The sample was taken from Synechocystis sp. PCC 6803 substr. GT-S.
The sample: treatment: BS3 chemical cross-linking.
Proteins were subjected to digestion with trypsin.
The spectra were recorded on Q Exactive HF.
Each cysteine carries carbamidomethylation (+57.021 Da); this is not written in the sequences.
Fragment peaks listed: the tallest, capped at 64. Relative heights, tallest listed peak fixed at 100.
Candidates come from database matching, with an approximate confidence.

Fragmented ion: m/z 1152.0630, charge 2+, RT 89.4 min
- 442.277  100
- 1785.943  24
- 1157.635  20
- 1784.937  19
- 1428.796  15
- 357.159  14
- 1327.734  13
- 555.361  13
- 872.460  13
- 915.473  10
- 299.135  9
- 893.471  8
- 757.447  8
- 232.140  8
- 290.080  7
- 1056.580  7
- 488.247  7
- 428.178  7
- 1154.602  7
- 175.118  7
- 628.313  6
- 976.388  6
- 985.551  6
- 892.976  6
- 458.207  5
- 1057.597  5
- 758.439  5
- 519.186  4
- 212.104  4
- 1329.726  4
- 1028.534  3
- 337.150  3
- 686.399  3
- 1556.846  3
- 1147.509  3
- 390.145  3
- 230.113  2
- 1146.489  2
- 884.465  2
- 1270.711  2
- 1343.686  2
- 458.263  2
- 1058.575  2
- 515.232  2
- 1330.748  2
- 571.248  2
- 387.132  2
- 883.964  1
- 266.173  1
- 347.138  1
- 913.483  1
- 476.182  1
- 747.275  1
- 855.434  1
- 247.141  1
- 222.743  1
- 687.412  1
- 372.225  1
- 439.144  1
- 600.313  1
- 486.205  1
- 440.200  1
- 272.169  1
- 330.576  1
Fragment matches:
- y1, 175.118
- y2, 232.140
- y4, 442.277
- y5, 555.361
- y6, 686.399
- y7, 757.447
- y8, 872.460
- y9, 985.551
- y10, 1056.580
- y11, 1157.635
- y12, 1270.711
- y13, 1327.734
- y14, 1428.796
- y15, 1556.846
- y17, 1784.937
- y17^2+, 892.976
- b2, 230.113
- b3, 390.145
- b4, 519.186
- b6, 747.275
- b8, 976.388
- b10, 1146.489
- y8-NH3, 855.434
- y17-H2O^2+, 883.964
- y17-NH3^2+, 884.465
- b2-H2O, 212.104
- int. CE, 290.080
- int. PMQ, 357.159
- int. CEP, 387.132
- int. PMQT, 458.207
- int. PMQTGI, 628.313
- y17^2+ M+1, 893.471
- y17 M+1, 1785.943
Putative IDs:
1) [Carbamyl]-SVCEPMQTGITAIDAMIPIGR [very likely, 85%]
2) none of these [long shot, 15%]
Modifications: carbamylation on the N-terminus | Theoretical neutral mass: 2302.1120 Da | Share of listed intensity explained: 79% | Taxon: Synechocystis sp. | Observed mass: 2302.111 Da | Order not fixed by the main ion series: S1-V2, P5-M6, P18-I19